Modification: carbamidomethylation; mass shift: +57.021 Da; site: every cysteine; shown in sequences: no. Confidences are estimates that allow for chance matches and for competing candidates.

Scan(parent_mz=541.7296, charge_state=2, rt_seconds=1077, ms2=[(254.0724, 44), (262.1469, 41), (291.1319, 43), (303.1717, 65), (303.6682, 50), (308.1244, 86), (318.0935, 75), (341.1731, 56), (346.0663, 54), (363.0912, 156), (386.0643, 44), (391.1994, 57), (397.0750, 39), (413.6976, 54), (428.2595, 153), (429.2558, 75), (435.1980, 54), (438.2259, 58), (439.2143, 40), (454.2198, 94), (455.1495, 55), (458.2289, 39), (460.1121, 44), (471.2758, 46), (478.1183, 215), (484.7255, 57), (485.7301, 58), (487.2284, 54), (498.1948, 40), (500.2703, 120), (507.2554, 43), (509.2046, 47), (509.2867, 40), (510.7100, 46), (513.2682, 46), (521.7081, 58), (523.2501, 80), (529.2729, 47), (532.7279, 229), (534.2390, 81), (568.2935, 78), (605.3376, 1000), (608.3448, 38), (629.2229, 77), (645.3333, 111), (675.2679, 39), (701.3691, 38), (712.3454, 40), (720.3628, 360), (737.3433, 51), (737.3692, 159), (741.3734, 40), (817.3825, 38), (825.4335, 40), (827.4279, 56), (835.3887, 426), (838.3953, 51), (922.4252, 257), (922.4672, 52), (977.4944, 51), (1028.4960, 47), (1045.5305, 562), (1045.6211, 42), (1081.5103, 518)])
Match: CSDDPVYAR
Assignment confidence: 0.98
Theoretical neutral mass: 1081.4499 Da
Intensity explained: 41%
Bonds covered: 4 of 8
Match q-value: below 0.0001
Protein's organism: Caulobacter vibrioides
Order not fixed by the main ion series: P5-R9
Assigned peaks:
- 303.1717: y5++
- 318.0935: internal SDD
- 363.0912: b3+
- 460.1121: b4-H2O+
- 478.1183: b4+
- 532.7279: parent-H2O++
- 605.3376: y5+
- 720.3628: y6+
- 817.3825: y7-H2O+
- 835.3887: y7+
- 922.4252: y8+

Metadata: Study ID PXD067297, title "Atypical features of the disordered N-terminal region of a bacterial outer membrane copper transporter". Derived from Caulobacter vibrioides NA1000. The sample: strain: NA1000; medium: PYE. Peptides were generated by digestion with trypsin. Source instrument: timsTOF Pro.